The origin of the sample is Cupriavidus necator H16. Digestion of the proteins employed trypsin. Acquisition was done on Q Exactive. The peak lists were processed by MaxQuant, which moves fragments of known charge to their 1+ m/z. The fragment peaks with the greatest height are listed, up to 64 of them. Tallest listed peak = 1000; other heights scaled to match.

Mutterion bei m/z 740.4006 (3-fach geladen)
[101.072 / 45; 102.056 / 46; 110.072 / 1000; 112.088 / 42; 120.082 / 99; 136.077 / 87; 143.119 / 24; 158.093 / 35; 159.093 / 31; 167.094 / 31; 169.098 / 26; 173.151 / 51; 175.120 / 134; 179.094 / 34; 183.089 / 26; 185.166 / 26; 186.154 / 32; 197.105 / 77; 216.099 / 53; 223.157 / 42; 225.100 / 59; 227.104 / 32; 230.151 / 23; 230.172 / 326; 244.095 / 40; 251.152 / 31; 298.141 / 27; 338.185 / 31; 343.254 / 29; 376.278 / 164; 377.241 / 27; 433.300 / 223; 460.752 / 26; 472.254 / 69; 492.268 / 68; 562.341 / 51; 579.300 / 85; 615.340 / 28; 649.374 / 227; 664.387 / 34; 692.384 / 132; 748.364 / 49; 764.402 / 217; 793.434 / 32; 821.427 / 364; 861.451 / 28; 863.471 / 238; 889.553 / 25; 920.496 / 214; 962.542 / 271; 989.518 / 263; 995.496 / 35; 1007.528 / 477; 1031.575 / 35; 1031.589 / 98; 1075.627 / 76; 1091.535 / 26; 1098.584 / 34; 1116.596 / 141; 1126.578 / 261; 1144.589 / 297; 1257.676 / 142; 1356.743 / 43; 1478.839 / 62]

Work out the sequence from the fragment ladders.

Charge 3+ and m/z 740.4006 put the neutral mass of the precursor at 2218.180 Da.

y ladder (C-terminus first), start = water + proton (19.018):
y1 376.278: +357.260 = K(+229.16)
y2 433.300: +57.022 = G
y3 562.341: +129.041 = E
y4 649.374: +87.033 = S
y5 764.402: +115.028 = D
y6 863.471: +99.069 = V
y7 962.542: +99.071 = V
y8 1075.627: +113.085 = L/I
Intact peptide (MH+) less the final y ion: 1143.56 = a gap that this step does not resolve

b ladder, starting at 1.007 for a proton, read from the N-terminus:
b1 377.241: +376.234 = F with the terminal +229.16
b2 492.268: +115.027 = D
b3 579.300: +87.032 = S
b4 692.384: +113.084 = L/I
b5 821.427: +129.043 = E
b6 920.496: +99.069 = V
b7 1007.528: +87.032 = S
b8 1144.589: +137.061 = H
b9 1257.676: +113.087 = L/I
b10 1356.743: +99.067 = V

With a calculated mass of 2218.189 Da, (+229.16)-FDSIEVSHIVVDSEGK(+229.16) is the matched peptide. Telling L from I takes more than these masses.

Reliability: very strong
Annotated peaks:
376.278	y_1
433.300	y_2
562.341	y_3
649.374	y_4
764.402	y_5
863.471	y_6
962.542	y_7
1075.627	y_8
377.241	b_1
492.268	b_2
579.300	b_3
692.384	b_4
821.427	b_5
920.496	b_6
1007.528	b_7
1144.589	b_8
1257.676	b_9
1356.743	b_10
989.518	b_7-H2O
1126.578	b_8-H2O
664.387	a_4
793.434	a_5
1116.596	a_8
197.105	int(SH-CO)
223.157	int(HI-CO)
225.100	int(SH)
251.152	int(HI)
338.185	int(SHI)
102.056	immonium E
110.072	immonium H
120.082	immonium F
230.172	whole tag